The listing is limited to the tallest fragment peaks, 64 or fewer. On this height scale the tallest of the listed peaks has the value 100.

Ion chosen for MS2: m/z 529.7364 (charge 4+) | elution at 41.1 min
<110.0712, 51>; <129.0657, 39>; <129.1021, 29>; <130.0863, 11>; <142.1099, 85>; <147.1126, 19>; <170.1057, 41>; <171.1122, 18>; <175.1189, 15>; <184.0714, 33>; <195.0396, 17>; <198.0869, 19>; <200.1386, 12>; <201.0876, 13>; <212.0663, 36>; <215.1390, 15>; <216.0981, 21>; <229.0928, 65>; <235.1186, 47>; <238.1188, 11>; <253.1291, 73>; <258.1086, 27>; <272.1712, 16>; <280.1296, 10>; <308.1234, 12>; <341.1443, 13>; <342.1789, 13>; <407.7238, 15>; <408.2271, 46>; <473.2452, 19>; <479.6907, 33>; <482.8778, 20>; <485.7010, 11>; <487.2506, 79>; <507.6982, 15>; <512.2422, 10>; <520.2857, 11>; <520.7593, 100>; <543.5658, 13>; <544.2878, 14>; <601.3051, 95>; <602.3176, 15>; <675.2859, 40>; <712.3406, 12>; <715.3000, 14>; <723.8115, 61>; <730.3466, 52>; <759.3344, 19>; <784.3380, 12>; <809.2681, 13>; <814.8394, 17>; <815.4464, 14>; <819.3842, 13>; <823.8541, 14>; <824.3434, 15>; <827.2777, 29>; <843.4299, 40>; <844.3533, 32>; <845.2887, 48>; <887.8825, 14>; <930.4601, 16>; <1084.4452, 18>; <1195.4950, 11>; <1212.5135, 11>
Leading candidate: NNLGAEAPHQNGEC[Carbamidomethyl]HPNEK
Probability correct: 0.99
Modifications: carbamidomethylation on C14
Elemental formula: C85H130N30O32S
Calculated monoisotopic mass: 2114.9188 Da
Explained intensity: 33%
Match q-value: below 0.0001
Species: Mus musculus
Neutral mass: 2114.916 Da
Residues the ladder does not order: G4-A5, G12-E13, C14-H15, P16-E18
Fragment assignments: y1 +K (147.1126), y4 +PNE (487.2506), y6 +C[Carbamidomethyl]H (784.3380), y8^2 +GE (485.7010), y9 +N (1084.4452), y10 +Q (1212.5135), y11^2 +H (675.2859), y12^2 +P (723.8115), y12^3 (482.8778), y13^2 +A (759.3344), y14^2 +E (823.8541), y16^2 +GA (887.8825), b2 +NN (229.0928), b3 +L (342.1789), y1-H2O (129.1021), y1-NH3 (130.0863), y12-NH3^2 (715.3000), y14-H2O^2 (814.8394), b2-NH3 (212.0663), internal-GAE (258.1086), internal-PNE (341.1443), Imm-H (110.0712)

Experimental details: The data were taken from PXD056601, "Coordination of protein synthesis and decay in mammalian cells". The material is from Mus musculus. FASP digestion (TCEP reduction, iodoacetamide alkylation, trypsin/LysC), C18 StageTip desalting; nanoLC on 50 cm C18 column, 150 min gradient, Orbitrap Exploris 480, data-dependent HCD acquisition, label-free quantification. Proteins were proteolysed with trypsin. Measured on Orbitrap Exploris 480 (HCD).